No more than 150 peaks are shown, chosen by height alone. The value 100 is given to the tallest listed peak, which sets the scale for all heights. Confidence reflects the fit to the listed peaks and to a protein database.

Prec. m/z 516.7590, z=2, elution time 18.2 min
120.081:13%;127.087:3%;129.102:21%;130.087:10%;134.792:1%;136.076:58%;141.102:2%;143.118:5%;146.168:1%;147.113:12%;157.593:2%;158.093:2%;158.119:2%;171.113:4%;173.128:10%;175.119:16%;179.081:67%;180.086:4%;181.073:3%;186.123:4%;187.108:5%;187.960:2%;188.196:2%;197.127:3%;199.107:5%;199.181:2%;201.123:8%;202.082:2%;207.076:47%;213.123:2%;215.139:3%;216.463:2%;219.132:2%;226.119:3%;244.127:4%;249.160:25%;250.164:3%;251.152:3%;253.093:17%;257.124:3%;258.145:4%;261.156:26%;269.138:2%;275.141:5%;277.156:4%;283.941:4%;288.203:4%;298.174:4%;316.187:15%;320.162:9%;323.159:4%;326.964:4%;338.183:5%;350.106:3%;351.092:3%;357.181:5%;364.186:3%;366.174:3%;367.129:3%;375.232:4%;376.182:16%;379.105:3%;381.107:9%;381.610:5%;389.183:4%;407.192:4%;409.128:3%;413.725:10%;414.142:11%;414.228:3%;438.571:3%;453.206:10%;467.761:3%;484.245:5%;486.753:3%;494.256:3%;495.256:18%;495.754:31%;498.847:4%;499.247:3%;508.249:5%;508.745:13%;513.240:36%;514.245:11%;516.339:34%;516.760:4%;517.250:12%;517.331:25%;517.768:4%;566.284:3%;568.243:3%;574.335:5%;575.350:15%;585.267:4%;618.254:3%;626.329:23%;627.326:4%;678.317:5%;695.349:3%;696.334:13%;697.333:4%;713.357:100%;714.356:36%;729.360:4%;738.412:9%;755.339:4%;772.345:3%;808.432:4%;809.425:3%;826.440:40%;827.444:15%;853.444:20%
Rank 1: [+43.0058]-YLSLHDNK
Certainty: very high
Molecular formula: C45H69N13O15
Share of listed intensity explained: 59%
Protein match: WD repeat-containing protein 82 (WDR82, Q6UXN9)
Position in protein: 91-98
Taxon: Homo sapiens
Residues whose order the peaks leave open: none
Labelled peaks: y1-H2O+ = 129.102, y1-NH3+ = 130.087, imm Y = 136.076, y1+ = 147.113, internal LS-CO = 173.128, a1+ = 179.081, a1+ iso1 = 180.086, internal LS = 201.123, b1+ = 207.076, y2-NH3+ = 244.127, internal LH = 251.152, internal HD = 253.093, y4++ = 257.124, y2+ = 261.156, b2+ = 320.162, internal SLH = 338.183, y6++ = 357.181, internal LHD = 366.174, y3+ = 376.182, b3-H2O+ = 389.183, b3+ = 407.192, y7++ = 413.725, y7++ iso1 = 414.228, internal SLHD = 453.206, parent-NH3++ = 508.249, y4+ = 513.240, y4+ iso1 = 514.245, parent++ = 516.760, y5+ = 626.329, y6-H2O+ = 695.349, y6-NH3+ = 696.334, y6-NH3+ iso1 = 697.333, y6+ = 713.357, y6+ iso1 = 714.356, y7-H2O+ = 808.432, y7+ = 826.440, y7+ iso1 = 827.444

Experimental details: The biological material was derived from Homo sapiens. Sample conditions: run type: fraction series; strain: HEK293; material: cells; fraction: 08. The sample was digested using trypsin. Fragmented by HCD.